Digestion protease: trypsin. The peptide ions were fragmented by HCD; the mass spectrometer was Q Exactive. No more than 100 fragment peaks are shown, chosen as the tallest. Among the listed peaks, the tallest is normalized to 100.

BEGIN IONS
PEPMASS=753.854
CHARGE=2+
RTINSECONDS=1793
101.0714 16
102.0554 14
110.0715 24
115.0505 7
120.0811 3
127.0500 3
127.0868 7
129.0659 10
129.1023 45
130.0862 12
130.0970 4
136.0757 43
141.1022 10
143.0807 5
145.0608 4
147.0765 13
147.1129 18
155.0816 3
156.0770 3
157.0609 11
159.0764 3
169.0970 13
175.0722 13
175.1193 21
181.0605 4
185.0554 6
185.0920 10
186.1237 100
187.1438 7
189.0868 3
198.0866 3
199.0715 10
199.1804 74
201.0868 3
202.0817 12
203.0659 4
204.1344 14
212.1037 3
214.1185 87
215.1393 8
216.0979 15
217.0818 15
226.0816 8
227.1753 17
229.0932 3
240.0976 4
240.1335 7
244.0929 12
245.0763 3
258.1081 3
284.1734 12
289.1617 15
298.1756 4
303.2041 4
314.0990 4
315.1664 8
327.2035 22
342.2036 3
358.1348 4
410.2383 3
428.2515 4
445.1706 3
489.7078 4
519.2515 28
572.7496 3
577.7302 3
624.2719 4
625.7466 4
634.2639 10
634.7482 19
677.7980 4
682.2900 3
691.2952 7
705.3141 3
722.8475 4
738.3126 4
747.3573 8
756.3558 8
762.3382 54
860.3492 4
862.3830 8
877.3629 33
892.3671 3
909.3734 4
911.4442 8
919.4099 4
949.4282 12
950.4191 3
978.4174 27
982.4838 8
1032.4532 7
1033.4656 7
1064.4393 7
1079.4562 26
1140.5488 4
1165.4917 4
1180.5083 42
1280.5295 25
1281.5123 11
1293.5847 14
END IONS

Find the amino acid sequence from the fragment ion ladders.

The precursor m/z of 753.854 at charge 2+ translates to a neutral mass of 1505.693 Da.

y ladder (C-terminus first), start = water + proton (19.018):
y1 147.1129: +128.0951 = K
y2 204.1344: +57.0215 = G
y3 303.2041: +99.0697 = V
y 747.3573: +444.1532 = a gap of unknown composition
y 862.3830: +115.0257 = D
y 949.4282: +87.0452 = S
y 1064.4393: +115.0111 = D
y 1165.4917: +101.0524 = T
y 1280.5295: +115.0378 = D
Remaining mass between the last y ion and MH+: 226.17 = perhaps L/I + L/I

In the b series, reading runs from the N-terminus and begins at a proton (1.007):
b2 227.1753: +226.1680 = perhaps L/I + L/I
b3 342.2036: +115.0283 = D

Combined: [226.1680 Da]DTDSD[444.1532 Da]VGK. These steps give only the mass of each gap.

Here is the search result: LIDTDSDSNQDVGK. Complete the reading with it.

The gap of 226.1680 is LI, calculated 226.168.
The gap of 444.1532 is SNQD, calculated 444.160.
The peptide's calculated mass is 1505.685 Da.

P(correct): 90%
Identified fragments: [(101.07, "Q immonium"), (129.10, "y1-H2O"), (130.09, "y1-NH3"), (147.11, "y1"), (186.12, "y2-H2O"), (199.18, "a2"), (204.13, "y2"), (227.18, "b2"), (303.20, "y3"), (342.20, "b3"), (747.36, "y7"), (862.38, "y8"), (949.43, "y9"), (1064.44, "y10"), (1165.49, "y11"), (1280.53, "y12")]